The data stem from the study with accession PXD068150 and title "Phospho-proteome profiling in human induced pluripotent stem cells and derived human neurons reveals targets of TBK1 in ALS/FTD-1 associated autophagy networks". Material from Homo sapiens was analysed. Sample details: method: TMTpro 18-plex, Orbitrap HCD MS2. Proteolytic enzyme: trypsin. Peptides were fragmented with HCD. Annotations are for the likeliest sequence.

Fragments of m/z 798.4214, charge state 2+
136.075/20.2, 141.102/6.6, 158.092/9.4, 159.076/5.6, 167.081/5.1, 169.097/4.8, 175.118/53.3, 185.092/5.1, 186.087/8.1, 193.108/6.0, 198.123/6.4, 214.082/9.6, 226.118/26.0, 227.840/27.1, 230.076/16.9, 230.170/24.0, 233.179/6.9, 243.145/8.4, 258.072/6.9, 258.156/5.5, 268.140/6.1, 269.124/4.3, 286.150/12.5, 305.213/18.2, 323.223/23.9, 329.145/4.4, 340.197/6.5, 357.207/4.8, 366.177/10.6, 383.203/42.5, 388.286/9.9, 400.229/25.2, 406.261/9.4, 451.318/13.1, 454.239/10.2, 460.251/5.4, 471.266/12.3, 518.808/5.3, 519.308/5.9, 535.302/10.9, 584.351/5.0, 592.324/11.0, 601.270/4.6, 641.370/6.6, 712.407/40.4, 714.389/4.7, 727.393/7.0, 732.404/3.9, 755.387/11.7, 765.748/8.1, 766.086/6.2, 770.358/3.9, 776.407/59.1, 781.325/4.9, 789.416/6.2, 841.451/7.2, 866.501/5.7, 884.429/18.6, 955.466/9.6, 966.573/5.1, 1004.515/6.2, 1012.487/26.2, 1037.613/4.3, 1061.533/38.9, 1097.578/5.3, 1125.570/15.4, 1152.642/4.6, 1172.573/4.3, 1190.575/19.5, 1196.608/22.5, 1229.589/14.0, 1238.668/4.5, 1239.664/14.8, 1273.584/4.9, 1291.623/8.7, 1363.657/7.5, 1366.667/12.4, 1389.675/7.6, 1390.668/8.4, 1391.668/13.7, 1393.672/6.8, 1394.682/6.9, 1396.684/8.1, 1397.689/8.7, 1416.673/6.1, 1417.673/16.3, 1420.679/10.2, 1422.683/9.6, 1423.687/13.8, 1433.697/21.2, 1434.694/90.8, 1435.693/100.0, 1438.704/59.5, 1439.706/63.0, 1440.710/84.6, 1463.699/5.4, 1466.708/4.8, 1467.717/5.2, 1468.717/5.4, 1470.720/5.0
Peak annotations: 175.118 y1, 383.203 y3-NH3, 712.407 y7, 1061.533 y10, 1012.487 b7, 400.229 y3, 1196.608 b9, 136.075 Y immonium, 1190.575 y11, 884.429 b5, 305.213 tag ion, 1125.570 b8, 286.150 y2-NH3, 471.266 y4, 755.387 b4, 592.324 b3, 535.302 b2, 454.239 y4-NH3, 955.466 b6, 158.092 y1-NH3, 406.261 b1, 841.451 y8, 727.393 a4, 641.370 y6, 1004.515 y9, 789.416 precursor-H2O^2+, 1097.578 a8, 584.351 y5, 1172.573 y11-H2O
Suggested sequence: (tmtpro)-TEGYEAGLAPQR - high
Mods: a TMTpro tag on the N-terminus | Chemical formula: C63[13C]7H111N17[15N]2O23 | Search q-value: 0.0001 | Protein match: Zinc finger protein ZPR1 (ZPR1, O75312) | Position in protein: 448-459 | Order taken from the database: P10-Q11